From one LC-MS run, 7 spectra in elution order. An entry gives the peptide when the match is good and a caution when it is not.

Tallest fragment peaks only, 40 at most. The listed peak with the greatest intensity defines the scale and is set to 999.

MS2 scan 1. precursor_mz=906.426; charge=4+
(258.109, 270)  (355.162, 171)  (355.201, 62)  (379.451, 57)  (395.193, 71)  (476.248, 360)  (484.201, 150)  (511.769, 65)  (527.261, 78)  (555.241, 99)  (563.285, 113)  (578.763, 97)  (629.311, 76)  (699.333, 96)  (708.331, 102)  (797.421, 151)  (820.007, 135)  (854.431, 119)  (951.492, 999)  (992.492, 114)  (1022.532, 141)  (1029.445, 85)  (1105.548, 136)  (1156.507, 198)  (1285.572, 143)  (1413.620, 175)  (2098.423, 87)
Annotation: [(797.421, "y9"), (854.431, "y10 +G"), (951.492, "y11 +P"), (476.248, "y11 2+"), (1022.532, "y12 +A"), (511.769, "y12 2+"), (992.492, "y22 2+"), (1105.548, "y24 2+ +PE"), (258.109, "b2 +[Carbamidomethyl]-AE"), (355.162, "b3 +P"), (484.201, "b4 +E"), (699.333, "b6 +KS"), (1156.507, "b11"), (578.763, "b11 2+"), (1285.572, "b12 +E"), (1413.620, "b13 +Q"), (355.201, "int PEK"), (395.193, "int PEPA"), (555.241, "int PEQEA"), (563.285, "int PEPAPA")]
Interpretation: [Carbamidomethyl]-AEPEKSEGAAEEQPEPAPAPEQEAAAPGPAAGGEAPK (tentative)
Precursor neutral mass: 3621.675 Da

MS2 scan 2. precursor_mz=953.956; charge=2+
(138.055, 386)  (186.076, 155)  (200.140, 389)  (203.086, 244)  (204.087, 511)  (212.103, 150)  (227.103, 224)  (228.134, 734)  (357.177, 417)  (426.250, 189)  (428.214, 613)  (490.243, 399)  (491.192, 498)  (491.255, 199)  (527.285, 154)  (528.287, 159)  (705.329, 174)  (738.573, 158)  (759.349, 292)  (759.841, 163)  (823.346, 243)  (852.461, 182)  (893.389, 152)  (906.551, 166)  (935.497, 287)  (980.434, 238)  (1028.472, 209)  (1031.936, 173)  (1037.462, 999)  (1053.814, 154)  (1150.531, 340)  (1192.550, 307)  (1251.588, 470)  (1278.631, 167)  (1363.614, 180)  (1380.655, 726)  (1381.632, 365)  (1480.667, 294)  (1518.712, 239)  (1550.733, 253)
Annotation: [(491.192, "y4"), (705.329, "y6 +TI"), (893.389, "y8 +TS"), (980.434, "y9 +S"), (1037.462, "y10 +G"), (1150.531, "y11 +L"), (1251.588, "y12 +T"), (1380.655, "y13 +E"), (1550.733, "y15 +AV"), (228.134, "b2 +NL"), (357.177, "b3 +E"), (428.214, "b4 +A"), (527.285, "b5 +V"), (227.103, "y2-NH3"), (1363.614, "y13-NH3"), (852.461, "b8-H2O"), (200.140, "a2")]
Interpretation: NLEAVETLGSTSTIC[Carbamidomethyl]SD[Dehydrated]K (leaning); or NLEAVETLGSTSTIC[Carbamidomethyl]S[Dehydrated]DK (doubtful)
Precursor neutral mass: 1905.897 Da

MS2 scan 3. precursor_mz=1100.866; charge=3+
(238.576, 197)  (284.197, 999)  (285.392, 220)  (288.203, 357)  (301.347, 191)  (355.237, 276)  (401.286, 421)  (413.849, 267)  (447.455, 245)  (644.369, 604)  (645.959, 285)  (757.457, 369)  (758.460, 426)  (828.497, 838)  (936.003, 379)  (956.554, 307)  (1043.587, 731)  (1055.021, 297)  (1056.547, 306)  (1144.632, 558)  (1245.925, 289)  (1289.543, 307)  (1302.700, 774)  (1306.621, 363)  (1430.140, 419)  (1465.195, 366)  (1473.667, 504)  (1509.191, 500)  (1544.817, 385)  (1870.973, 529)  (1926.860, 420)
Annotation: [(288.203, "y2 +IR"), (401.286, "y3 +I"), (644.369, "y5 +QD"), (757.457, "y6 +I"), (828.497, "y7 +A"), (956.554, "y8 +Q"), (1043.587, "y9 +S"), (1144.632, "y10 +T"), (1302.700, "y12 +GT"), (1870.973, "y18"), (1055.021, "y20 2+ +HT"), (1430.140, "y26 2+"), (1473.667, "y27 2+ +S"), (1509.191, "y28 2+ +A"), (284.197, "b3 +AVL"), (355.237, "b4 +A")]
Interpretation: AVLASMDNENM[Oxidation]HTPDIGGQ[Deamidated]GTTSQAIQDIIR (doubtful); or AVLASM[Oxidation]DNEN[Deamidated]MHTPDIGGQGTTSQAIQDIIR (doubtful); or AVLASM[Oxidation]DN[Deamidated]ENMHTPDIGGQGTTSQAIQDIIR (doubtful); or AVLASM[Oxidation]DNENMHTPDIGGQ[Deamidated]GTTSQAIQDIIR (doubtful)
Precursor neutral mass: 3299.576 Da

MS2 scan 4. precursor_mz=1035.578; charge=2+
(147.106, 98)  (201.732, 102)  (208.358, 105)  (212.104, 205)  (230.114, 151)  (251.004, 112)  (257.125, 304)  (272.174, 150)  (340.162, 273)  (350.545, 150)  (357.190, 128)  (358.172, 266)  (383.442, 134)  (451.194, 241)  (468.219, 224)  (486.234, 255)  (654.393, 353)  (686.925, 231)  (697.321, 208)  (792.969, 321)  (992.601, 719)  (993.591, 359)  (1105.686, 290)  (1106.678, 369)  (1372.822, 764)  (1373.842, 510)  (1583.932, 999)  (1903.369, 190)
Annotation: [(272.174, "y2 +PR"), (654.393, "y6"), (992.601, "y9 +PIQ"), (1105.686, "y10 +L"), (1372.822, "y13 +PGI"), (686.925, "y13 2+"), (1583.932, "y15 +PN"), (257.125, "b3 +AGQ"), (358.172, "b4 +T"), (486.234, "b5 +Q"), (697.321, "b7 +PN"), (340.162, "b4-H2O"), (468.219, "b5-H2O"), (212.104, "int PN"), (230.114, "int QT")]
Interpretation: AGQTQPNPGILPIQPALTPR as its M+1 isotope (fairly confident)
Precursor neutral mass: 2069.141 Da (M+1 peak); Order taken from the database: A1-Q3, P6-N7, P8-I10, P12-Q14, P15-T18, P19-R20

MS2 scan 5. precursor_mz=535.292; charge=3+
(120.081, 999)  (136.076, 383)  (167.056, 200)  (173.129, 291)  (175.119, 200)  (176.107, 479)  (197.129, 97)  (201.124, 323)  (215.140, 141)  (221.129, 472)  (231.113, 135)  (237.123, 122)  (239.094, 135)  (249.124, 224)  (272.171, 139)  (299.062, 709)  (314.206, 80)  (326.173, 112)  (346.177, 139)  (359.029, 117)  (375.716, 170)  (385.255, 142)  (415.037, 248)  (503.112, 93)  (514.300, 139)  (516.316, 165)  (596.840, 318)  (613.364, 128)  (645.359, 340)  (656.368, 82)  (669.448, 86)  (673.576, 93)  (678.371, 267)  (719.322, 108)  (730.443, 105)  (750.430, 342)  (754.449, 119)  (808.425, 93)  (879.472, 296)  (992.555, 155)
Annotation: [(175.119, "y1 +R"), (272.171, "y2 +P"), (385.255, "y3 +L"), (514.300, "y4 +E"), (613.364, "y5 +V"), (750.430, "y6 +H"), (375.716, "y6 2+"), (879.472, "y7 +E"), (992.555, "y8 +L"), (596.840, "y10 2+ +SL"), (678.371, "y11 2+ +Y"), (249.124, "b2 +FT"), (231.113, "b2-H2O"), (221.129, "a2"), (173.129, "int SL-CO"), (201.124, "int SL"), (314.206, "int SLL"), (120.081, "immonium F"), (136.076, "immonium Y")]
Interpretation: FTYSLLEHVELPR (confident)
Precursor neutral mass: 1602.854 Da; Order taken from the database: F1-T2, S4-L5

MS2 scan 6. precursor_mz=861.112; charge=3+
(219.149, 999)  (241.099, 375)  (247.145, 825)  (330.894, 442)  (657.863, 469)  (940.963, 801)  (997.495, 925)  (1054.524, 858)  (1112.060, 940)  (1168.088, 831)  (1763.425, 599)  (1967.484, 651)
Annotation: [(940.963, "y16 2+"), (997.495, "y17 2+ +L"), (1054.524, "y18 2+ +N"), (1168.088, "y20 2+ +LN"), (247.145, "b2 +VF"), (219.149, "a2")]
Interpretation: VFLNNLC[Carbamidomethyl]PRPEIDN[Deamidated]IFSEFGAK (tentative)
Precursor neutral mass: 2580.314 Da

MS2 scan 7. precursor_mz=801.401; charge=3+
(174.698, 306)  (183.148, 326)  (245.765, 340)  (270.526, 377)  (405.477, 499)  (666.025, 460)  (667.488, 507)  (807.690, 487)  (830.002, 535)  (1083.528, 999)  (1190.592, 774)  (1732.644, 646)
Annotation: nothing assigned
Interpretation: no reliable match
Precursor neutral mass: 2401.181 Da

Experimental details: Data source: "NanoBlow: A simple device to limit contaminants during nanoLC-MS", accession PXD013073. Source organism: Mus musculus. Sample details: material: brain tryptic digest; dose: 100 ng peptide injected. Proteins were cut into peptides with trypsin. Which instrument and fragmentation? Q Exactive and HCD.